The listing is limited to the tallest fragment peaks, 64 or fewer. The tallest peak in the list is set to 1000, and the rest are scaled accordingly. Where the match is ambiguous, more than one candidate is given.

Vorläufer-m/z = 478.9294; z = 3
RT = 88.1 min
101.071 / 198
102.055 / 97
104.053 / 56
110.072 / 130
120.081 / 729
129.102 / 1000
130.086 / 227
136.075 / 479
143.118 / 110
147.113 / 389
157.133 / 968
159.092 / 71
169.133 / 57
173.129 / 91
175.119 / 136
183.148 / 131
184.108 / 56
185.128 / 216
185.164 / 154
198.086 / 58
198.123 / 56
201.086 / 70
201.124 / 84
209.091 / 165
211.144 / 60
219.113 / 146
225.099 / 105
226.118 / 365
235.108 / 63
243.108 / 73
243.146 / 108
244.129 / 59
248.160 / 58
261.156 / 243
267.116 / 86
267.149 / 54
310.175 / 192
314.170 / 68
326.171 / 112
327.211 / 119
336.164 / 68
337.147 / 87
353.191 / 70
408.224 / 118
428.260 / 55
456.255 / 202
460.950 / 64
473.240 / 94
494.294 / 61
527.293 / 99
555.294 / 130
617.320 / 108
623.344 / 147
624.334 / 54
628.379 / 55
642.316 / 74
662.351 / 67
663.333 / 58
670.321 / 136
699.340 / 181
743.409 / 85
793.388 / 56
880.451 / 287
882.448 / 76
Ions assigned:
  147.113 y1
  261.156 y2
  408.224 y3
  555.294 y4
  670.321 y5
  880.451 y7
  185.128 b2
  129.102 y1-H2O
  130.086 y1-NH3
  243.146 y2-H2O
  244.129 y2-NH3
  617.320 y10-NH3²⁺
  157.133 a2
  326.171 PID internal
  473.240 PIDF internal
  101.071 Imm-Q
  120.081 Imm-F
First choice: ALQNKPIDFFNK
Estimated confidence: 0.99
Other possibilities: none
PTMs: none
Mass error: -0.2 ppm
Explained intensity: 51%
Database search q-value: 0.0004
Measured neutral mass: 1433.766 Da

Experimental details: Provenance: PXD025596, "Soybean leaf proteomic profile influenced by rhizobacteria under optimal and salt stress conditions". Biological source: Glycine max. Sample conditions: material: leaf; setting: growth chamber, vermiculite; time: 28 days after planting. Proteolytic enzyme: trypsin. Spectrometer: Q Exactive HF.